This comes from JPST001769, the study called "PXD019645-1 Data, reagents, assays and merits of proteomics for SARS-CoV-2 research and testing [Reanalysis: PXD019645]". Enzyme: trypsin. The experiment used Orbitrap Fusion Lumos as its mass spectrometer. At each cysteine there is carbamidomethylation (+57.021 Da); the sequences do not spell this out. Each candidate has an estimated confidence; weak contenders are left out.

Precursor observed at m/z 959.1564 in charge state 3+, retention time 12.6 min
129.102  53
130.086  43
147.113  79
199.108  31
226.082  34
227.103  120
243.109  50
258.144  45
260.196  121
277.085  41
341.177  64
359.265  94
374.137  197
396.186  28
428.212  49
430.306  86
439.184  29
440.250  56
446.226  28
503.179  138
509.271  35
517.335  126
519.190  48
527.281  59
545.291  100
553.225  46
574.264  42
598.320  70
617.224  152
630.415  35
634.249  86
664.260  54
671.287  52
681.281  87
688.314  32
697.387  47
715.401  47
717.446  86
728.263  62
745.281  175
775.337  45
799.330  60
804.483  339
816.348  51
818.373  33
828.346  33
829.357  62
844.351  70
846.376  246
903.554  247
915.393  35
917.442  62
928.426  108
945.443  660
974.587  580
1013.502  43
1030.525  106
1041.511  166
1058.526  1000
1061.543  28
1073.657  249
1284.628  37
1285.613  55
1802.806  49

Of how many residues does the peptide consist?
Peptide length = 27 residues.

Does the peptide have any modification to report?
Yes. Modification(s): oxidation on M13.

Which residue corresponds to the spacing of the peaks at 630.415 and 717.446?
Gap of 87.031 observed, consistent with residue mass 87.032 for serine (S).

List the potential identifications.
KGEQMNSAVLPEM[Oxidation]ENQVAVSSLSAVIK
Conf.: almost certain

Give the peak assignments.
{"y1-H2O": 129.102, "y1-NH3": 130.086, "y1": 147.113, "PE-CO internal": 199.108, "PE internal": 227.103, "NQ internal": 243.109, "SAV internal": 258.144, "y2": 260.196, "EM[Oxidation] internal": 277.085, "y3": 359.265, "PEM[Oxidation] internal": 374.137, "y4": 430.306, "PEM[Oxidation]E internal": 503.179, "y5": 517.335, "M[Oxidation]ENQ internal": 519.190, "b5": 574.264, "PEM[Oxidation]EN internal": 617.224, "y6": 630.415, "b6-NH3": 671.287, "b6": 688.314, "y7": 717.446, "PEM[Oxidation]ENQ internal": 745.281, "b7": 775.337, "y8": 804.483, "b8-NH3": 829.357, "b8": 846.376, "y9": 903.554, "b9-NH3": 928.426, "b9": 945.443, "y10": 974.587, "b10-NH3": 1041.511, "b10": 1058.526, "y11": 1073.657, "b12": 1284.628, "b16": 1802.806}

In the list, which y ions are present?
y1, y2, y3, y4, y5, y6, y7, y8, y9, y10 and y11.

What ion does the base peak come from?
m/z 1058.526 corresponds to b10, i.e. the first 10 residues (KGEQMNSAVL), charge 1+.

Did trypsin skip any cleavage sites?
Yes: after K1 (1 in all).

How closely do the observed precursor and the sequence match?
The error is +0.2 ppm, given a calculated m/z of 959.1562.